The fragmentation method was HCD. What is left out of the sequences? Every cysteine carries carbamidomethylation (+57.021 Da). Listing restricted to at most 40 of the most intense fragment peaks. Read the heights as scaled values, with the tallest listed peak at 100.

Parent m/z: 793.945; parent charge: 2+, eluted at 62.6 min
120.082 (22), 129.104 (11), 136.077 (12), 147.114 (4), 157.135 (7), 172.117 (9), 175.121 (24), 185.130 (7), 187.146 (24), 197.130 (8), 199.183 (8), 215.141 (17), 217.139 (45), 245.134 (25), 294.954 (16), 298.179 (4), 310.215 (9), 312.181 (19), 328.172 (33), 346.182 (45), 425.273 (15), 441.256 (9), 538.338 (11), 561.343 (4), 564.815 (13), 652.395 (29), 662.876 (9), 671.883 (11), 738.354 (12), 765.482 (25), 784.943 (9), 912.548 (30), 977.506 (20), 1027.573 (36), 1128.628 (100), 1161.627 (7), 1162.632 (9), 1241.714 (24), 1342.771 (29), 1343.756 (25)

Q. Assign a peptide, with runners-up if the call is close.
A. MLTITDFINILHR
Estimated confidence: high, 99%
Close rivals: none

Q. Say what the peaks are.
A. 120.082 F immonium | 175.121 y1 | 187.146 internal LT-CO | 197.130 internal LT-H2O | 215.141 internal LT | 217.139 a2 | 245.134 b2 | 312.181 y2 | 328.172 b3-H2O | 346.182 b3 | 441.256 b4-H2O | 564.815 y9++ | 652.395 y5 | 662.876 y11-H2O++ | 671.883 y11++ | 765.482 y6 | 784.943 precursor-H2O++ | 912.548 y7 | 1027.573 y8 | 1128.628 y9 | 1162.632 b10 | 1241.714 y10 | 1342.771 y11